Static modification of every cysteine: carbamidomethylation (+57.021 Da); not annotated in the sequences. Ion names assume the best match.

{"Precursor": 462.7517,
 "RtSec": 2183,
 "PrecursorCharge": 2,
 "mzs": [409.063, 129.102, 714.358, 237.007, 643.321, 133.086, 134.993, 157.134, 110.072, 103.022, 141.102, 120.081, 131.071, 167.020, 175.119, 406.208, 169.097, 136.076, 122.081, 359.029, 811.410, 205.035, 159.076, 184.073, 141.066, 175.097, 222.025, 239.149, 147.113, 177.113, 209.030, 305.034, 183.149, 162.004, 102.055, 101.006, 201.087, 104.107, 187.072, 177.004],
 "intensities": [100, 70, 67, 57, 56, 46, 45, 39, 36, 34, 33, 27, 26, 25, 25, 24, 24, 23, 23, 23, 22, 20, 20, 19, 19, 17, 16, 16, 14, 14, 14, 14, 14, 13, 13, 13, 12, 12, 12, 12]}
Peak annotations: 175.119 (y1 +R) | 643.321 (y5) | 714.358 (y6 +A) | 811.410 (y7 +P) | 406.208 (y7²⁺) | 183.149 (a2) | 120.081 (imm(F)) | 136.076 (imm(Y))
Interpretation: LPASAYFR
Assignment confidence: 0.98
Modifications: none
Calculated mass: 923.4865 Da
Explained intensity: 23%
Bond coverage: 4 of 7
Order not shown by the fragments: S4-F7

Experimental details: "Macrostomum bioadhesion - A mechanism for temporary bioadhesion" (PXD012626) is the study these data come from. Source species: Macrostomum lignano. The sample: strain: DV1. Cleavage enzyme: trypsin. Mass spectrometer: Q Exactive. Fragmentation method: HCD.